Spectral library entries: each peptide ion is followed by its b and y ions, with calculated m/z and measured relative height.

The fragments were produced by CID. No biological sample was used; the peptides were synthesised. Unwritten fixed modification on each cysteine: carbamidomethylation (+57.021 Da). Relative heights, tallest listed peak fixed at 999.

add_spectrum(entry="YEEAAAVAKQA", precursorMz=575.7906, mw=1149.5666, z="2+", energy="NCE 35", m_z=np.array([1061.526,987.511,933.468,858.468,805.373,734.336,729.425,658.388,635.267,587.351,564.230,531.267,516.314,494.259,493.193,467.237,429.738,422.156,417.246,365.216,346.208,329.698,294.179,293.113,258.661,218.114]), relInt=np.array([30,20,709,460,579,719,200,300,350,400,220,999,440,80,220,70,20,170,709,10,300,40,50,350,10,230]), ann=["b10","y10","b9","y9","b8","b7","y8","y7","b6","y6","b5","b10(2+)","y5","y10(2+)","b4","b9(2+)","y9(2+)","b3","y4","y8(2+)","y3","y7(2+)","y6(2+)","b2","y5(2+)","y2"])

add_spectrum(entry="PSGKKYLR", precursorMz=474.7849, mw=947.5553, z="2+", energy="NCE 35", m_z=np.array([851.510,774.451,764.478,707.456,661.367,579.361,498.303,451.266,426.259,387.729,382.742,370.208,354.232,290.184,288.203,242.114,185.092,175.119]), relInt=np.array([200,100,320,140,20,719,50,440,999,30,360,150,90,20,80,40,70,160]), ann=["y7","b7","y6","y5","b6","y4","b5","y3","y7(2+)","b7(2+)","y6(2+)","b4","y5(2+)","y4(2+)","y2","b3","b2","y1"])

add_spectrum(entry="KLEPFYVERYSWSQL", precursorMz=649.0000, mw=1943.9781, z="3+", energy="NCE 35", m_z=np.array([908.949,907.449,843.420,799.904,783.367,778.413,706.864,663.348,620.304,615.350,584.293,581.816,534.759,533.272,503.766,439.245,371.229,347.193,260.160,242.186]), relInt=np.array([200,739,290,999,30,30,200,90,30,10,30,110,40,130,20,20,10,110,20,20]), ann=["y14(2+)","b14(2+)","b13(2+)","b12(2+)","y6","b6","b11(2+)","b10(2+)","y5","b5","y9(2+)","b9(2+)","y8(2+)","y4","b8(2+)","b7(2+)","b3","y3","y2","b2"])